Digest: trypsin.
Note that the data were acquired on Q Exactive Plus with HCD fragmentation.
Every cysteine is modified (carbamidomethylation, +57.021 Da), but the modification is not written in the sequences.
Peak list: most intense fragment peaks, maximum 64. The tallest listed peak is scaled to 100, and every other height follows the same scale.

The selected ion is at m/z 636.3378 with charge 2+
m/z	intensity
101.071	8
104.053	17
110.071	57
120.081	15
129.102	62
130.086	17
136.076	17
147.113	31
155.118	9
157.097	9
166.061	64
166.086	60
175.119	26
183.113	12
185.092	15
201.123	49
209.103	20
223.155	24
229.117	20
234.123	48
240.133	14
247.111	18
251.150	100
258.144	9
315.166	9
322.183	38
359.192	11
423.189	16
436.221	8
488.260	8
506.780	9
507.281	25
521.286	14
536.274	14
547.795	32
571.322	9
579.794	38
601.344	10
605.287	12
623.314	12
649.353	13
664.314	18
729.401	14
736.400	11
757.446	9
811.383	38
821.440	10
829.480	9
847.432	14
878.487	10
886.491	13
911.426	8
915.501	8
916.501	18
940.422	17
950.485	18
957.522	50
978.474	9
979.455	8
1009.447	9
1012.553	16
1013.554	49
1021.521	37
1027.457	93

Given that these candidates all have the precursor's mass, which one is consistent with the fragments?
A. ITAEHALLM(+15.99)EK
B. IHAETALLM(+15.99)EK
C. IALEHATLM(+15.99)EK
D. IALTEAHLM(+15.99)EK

Answer: B
In terms of matched b and y ions, the counts are 7 for A, 12 for B, 5 for C and 5 for D.

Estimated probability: 99%
Peak identities: immonium M (104.053); immonium H (110.071); y1-H2O (129.102); y1-NH3 (130.086); y1 (147.113); a2 (223.155); b2 (251.150); y2-H2O (258.144); b3 (322.183); y3-CH4SO (359.192); y3 (423.189); y4 (536.274); y10-CH4SO^2 (547.795); y10^2 (579.794); b6 (623.314); y5 (649.353); b7 (736.400); y7-CH4SO (757.446); y7 (821.440); y8-CH4SO (886.491); y8 (950.485); y9-CH4SO (957.522); y9 (1021.521)